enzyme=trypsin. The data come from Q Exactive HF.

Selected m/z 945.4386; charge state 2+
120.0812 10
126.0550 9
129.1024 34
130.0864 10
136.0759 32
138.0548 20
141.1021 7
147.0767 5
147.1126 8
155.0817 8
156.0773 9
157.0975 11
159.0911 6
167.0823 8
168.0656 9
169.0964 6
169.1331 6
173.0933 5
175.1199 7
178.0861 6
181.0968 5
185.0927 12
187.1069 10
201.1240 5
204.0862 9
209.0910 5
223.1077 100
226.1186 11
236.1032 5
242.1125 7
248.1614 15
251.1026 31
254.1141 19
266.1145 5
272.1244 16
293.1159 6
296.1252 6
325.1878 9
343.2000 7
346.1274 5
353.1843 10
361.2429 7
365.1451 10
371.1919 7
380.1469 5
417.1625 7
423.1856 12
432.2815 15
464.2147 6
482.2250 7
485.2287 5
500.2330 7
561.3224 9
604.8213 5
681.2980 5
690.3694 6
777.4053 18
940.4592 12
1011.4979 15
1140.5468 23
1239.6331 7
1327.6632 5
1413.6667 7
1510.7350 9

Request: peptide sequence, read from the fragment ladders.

Precursor m/z = 945.4386, charge = 2+, neutral mass = 1888.863 Da.

Reading from the C-terminal end, the y series starts at water plus a proton (19.018):
y1 147.1126: +128.0948 = K
y2 248.1614: +101.0488 = T
y3 361.2429: +113.0815 = L/I
y4 432.2815: +71.0386 = A
y5 561.3224: +129.0409 = E
y6 690.3694: +129.0470 = E
y7 777.4053: +87.0359 = S
y8 940.4592: +163.0539 = Y
y9 1011.4979: +71.0387 = A
y10 1140.5468: +129.0489 = E
y11 1239.6331: +99.0863 = V
y 1510.7350: +271.1019 = residues left unassigned
Last y ion to MH+: 379.13 = residues left unassigned

b ions read from the N-terminal end; the starting point is a proton (1.007):
b2 251.1026: +250.0953 = perhaps C + F, or S + Y (order unknown)
b3 380.1469: +129.0443 = E

Partial sequence: [250.0953 Da]E[271.1019 Da]VEAYSEEALTK. Read L as L or I.

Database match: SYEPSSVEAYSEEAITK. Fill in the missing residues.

SY accounts for the 250.0953 gap (calc. 250.095).
PSS accounts for the 271.1019 gap (calc. 271.117).
The whole peptide comes to 1888.858 Da, against 1888.863 measured.

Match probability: 99%
Peak identities:
- y1-H2O, 129.10
- y1-NH3, 130.09
- Imm-Y, 136.08
- y1, 147.11
- internal PS-CO, 157.10
- internal PS-H2O, 167.08
- internal SV-H2O, 169.10
- internal PS, 185.09
- internal SV, 187.11
- a2, 223.11
- y2, 248.16
- b2, 251.10
- internal PSS-H2O, 254.11
- internal PSS, 272.12
- internal YE, 293.12
- internal SEE, 346.13
- y3, 361.24
- internal PSSV, 371.19
- b3, 380.15
- internal SEEA, 417.16
- y4, 432.28
- internal PSSVE, 500.23
- y5, 561.32
- y6, 690.37
- y7, 777.41
- y8, 940.46
- y9, 1011.50
- y10, 1140.55
- y11, 1239.63
- y13, 1413.67
- y14, 1510.74